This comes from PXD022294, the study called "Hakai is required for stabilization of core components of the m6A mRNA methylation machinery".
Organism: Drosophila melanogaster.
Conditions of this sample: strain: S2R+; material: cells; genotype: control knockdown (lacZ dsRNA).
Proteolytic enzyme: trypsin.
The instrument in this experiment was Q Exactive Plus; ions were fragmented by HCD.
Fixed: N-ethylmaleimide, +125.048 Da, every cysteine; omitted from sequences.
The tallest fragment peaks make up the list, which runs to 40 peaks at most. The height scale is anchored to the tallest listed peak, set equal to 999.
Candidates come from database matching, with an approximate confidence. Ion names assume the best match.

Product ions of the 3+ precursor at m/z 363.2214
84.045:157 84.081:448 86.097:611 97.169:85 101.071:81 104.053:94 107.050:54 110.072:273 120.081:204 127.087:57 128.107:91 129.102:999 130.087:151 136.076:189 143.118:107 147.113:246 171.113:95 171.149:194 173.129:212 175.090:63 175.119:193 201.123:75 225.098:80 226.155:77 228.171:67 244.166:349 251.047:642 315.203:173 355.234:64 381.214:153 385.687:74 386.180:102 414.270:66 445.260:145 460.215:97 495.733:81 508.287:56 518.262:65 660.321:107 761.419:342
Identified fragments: 84.08 is immonium K-NH3; 129.10 is y1-H2O; 130.09 is y1-NH3; 136.08 is immonium Y; 147.11 is y1; 171.15 is a2; 226.16 is y2-H2O; 244.17 is y2; 315.20 is y3; 381.21 is y7 2+; 414.27 is y4; 445.26 is y8 2+; 518.26 is internal PSYVA; 761.42 is y7
Likeliest peptide: VVKPSYVAPK - almost certain
PTMs: none
Elemental formula: C52H86N12O13
Monoisotopic mass: 1086.6437 Da
Mass error: -1.2 ppm
Share of listed intensity explained: 48%
Bond coverage: 6 of 9
Species: Drosophila melanogaster
Neutral mass: 1086.642 Da
Residues the ladder does not order: P4-Y6